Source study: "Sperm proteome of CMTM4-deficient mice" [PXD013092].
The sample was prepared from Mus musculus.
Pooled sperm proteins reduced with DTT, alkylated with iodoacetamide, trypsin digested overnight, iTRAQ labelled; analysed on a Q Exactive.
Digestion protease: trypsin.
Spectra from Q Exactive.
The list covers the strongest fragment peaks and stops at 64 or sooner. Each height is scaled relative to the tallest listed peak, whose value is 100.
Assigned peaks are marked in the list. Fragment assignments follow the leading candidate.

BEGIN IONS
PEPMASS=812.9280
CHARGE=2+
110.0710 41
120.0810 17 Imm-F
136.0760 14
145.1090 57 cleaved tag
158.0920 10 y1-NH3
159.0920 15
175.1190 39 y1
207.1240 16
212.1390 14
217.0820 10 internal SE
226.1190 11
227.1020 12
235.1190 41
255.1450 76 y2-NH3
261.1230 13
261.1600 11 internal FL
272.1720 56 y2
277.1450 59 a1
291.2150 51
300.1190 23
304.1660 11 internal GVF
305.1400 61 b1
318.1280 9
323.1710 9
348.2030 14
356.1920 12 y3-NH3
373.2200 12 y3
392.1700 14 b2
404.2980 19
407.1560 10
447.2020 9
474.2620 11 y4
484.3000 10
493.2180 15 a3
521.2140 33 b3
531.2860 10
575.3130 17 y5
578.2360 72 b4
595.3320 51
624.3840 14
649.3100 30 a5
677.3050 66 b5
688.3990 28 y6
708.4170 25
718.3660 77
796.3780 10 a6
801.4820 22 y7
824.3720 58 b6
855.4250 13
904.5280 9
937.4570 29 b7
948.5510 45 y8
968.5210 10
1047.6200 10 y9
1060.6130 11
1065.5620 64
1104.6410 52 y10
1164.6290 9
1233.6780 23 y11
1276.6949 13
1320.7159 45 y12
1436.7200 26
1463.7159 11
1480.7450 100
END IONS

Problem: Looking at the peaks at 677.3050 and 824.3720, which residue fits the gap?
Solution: The difference is 147.0670, which corresponds to phenylalanine (F), residue mass 147.0684.

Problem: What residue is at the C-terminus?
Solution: R, that is, arginine.

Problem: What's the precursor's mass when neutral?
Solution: 1623.841 Da, obtained as 2 × (m/z − 1.00728).

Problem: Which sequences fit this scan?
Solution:
1. [+144.1021]-C[+57.0215]SEGVFLLTTTPR 0.99